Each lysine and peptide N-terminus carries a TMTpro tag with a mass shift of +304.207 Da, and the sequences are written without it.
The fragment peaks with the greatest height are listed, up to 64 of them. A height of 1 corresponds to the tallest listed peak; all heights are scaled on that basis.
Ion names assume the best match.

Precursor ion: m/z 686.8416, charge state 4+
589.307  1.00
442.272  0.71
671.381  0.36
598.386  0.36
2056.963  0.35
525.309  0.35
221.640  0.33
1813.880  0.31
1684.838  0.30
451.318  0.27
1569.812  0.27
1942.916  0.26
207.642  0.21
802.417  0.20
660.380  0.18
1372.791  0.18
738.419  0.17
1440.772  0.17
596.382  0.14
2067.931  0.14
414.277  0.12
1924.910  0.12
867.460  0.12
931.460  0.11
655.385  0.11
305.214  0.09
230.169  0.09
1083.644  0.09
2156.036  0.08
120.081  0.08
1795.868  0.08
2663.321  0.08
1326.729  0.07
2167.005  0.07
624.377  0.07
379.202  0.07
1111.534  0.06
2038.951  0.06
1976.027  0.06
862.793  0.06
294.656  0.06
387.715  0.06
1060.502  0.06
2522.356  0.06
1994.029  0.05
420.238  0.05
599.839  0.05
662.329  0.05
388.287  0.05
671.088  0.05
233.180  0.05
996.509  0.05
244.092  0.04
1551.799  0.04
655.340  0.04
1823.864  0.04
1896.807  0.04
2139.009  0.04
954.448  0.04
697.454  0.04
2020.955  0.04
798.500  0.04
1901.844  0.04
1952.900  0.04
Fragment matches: 451.32 y1 +K, 598.39 y2 +F, 697.45 y3 +V, 798.50 y4 +T, 1083.64 y6 +RE, 599.84 y7²⁺ +D, 1326.73 y8 +Q, 1440.77 y9 +N, 1569.81 y10 +E, 1684.84 y11 +D, 1813.88 y12 +E, 1942.92 y13 +E, 2056.96 y14 +N, 2156.04 y15 +V, 442.27 b1 +H, 221.64 b1²⁺, 589.31 b2 +M[+15.9949], 802.42 b4 +VN, 931.46 b5 +E, 1060.50 b6 +E, 1551.80 y10-H2O, 1795.87 y12-H2O, 1924.91 y13-H2O, 2038.95 y14-H2O, 2139.01 y15-NH3, 525.31 b2-CH4SO, 624.38 b3-CH4SO, 738.42 b4-CH4SO, 867.46 b5-CH4SO, 996.51 b6-CH4SO, 1111.53 b7-CH4SO, 414.28 a1, 660.38 a3, 244.09 internal NE, 120.08 F immonium, 305.21 cleaved tag
Best candidate: HM[+15.9949]VNEEDENQDRETVFK (99%)
Formula: C103[13C]14H184N28[15N]4O41S | Calculated monoisotopic mass: 2743.3369 Da | Error: +0.2 ppm | Backbone bonds with an ion: 15 of 16 | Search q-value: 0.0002 | Protein match: Nexilin (Nexn, Q7TPW1) | Order not fixed by the main ion series: R12-E13

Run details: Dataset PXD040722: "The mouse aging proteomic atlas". Sample: Mus musculus. Conditions of this sample: strain: C57BL/6J; genotype: wild type; mixed in run: ages 6, 15, 24 and 30 months. The enzyme used for digestion was trypsin. Instrument | Orbitrap Fusion Lumos.